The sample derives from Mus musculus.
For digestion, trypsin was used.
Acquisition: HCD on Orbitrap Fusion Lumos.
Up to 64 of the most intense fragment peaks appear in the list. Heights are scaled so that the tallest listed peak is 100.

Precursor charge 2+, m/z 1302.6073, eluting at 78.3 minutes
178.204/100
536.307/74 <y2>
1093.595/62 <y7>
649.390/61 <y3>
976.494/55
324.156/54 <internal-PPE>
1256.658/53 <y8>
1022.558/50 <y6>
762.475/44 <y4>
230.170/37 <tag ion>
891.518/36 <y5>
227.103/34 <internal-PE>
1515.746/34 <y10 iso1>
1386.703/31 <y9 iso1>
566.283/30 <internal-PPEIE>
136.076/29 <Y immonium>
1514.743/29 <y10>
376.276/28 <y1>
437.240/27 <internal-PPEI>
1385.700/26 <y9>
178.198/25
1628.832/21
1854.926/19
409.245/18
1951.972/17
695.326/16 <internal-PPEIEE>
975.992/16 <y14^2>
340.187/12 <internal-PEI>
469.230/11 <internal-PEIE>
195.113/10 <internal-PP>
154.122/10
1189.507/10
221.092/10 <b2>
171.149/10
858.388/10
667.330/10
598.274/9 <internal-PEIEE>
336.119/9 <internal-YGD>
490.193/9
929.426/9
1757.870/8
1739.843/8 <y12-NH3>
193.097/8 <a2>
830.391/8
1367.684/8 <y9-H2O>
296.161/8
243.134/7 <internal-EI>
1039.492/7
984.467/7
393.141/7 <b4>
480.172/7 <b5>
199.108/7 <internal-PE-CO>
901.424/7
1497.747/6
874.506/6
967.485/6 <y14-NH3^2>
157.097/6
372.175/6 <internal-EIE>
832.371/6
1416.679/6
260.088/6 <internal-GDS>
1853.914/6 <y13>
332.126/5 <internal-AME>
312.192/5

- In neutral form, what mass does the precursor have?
  It comes to 2603.200 Da, via (m/z − 1.00728) × 2.

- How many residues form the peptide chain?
  21 residues.

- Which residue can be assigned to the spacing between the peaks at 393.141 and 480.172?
  It works out to 87.031, which fits serine (S) (residue mass 87.032).

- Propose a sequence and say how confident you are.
  GYGDSSSPPEIEEYAMELLC[+57.0215]K[+229.1629] - 0.99

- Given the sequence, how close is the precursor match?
  We calculate m/z 1302.6060, so the error is +1.0 ppm.